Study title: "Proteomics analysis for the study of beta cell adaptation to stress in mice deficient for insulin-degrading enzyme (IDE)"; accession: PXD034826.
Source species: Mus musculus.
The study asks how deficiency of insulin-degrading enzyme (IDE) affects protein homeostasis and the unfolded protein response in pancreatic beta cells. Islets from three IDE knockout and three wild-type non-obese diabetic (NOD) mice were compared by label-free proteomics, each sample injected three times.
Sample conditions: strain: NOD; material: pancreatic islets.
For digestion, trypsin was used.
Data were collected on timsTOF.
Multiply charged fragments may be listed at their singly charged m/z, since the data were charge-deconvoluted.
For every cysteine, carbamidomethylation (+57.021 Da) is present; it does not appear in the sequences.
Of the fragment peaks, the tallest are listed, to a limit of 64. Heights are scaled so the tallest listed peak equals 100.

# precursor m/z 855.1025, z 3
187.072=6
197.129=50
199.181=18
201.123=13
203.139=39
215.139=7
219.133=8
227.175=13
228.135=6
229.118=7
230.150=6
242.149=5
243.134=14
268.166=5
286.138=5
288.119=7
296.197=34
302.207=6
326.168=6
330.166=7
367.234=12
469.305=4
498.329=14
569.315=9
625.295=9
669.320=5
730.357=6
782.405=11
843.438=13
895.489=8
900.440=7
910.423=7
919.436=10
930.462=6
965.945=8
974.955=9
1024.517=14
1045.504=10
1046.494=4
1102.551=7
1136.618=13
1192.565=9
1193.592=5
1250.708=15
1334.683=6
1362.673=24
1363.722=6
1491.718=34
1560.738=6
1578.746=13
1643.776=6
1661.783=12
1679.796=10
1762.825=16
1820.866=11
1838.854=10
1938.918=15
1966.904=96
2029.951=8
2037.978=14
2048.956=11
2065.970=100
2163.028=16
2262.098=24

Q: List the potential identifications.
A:
#1 KTFSHELSDFGLESTTGEVPVVAI (prob. 99%)

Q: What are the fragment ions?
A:
b19	2065.97
b18	1966.90
VP internal	197.13
y2	203.14
b13	1491.72
VPV internal	296.20
b12	1362.67
b21	2262.10
b16-H2O	1762.83
b20	2163.03
a18	1938.92
a19	2037.98
EL internal	243.13
y5	498.33
LS internal	201.12
b14	1578.75
b7	843.44
b15-H2O	1661.78
PVVA internal	367.23
b19-NH3	2048.96
b17++	919.44
b15	1679.80
b9	1045.50
b10	1192.57
b11++	625.30
b18-H2O++	974.96
EV internal	229.12
EL-CO internal	215.14
TGE internal	288.12
ELS internal	330.17
b17-H2O++	910.42
b8	930.46
y3	302.21
b6	730.36
b14-H2O	1560.74
b2	230.15
a12	1334.68
GE internal	187.07
GEV internal	286.14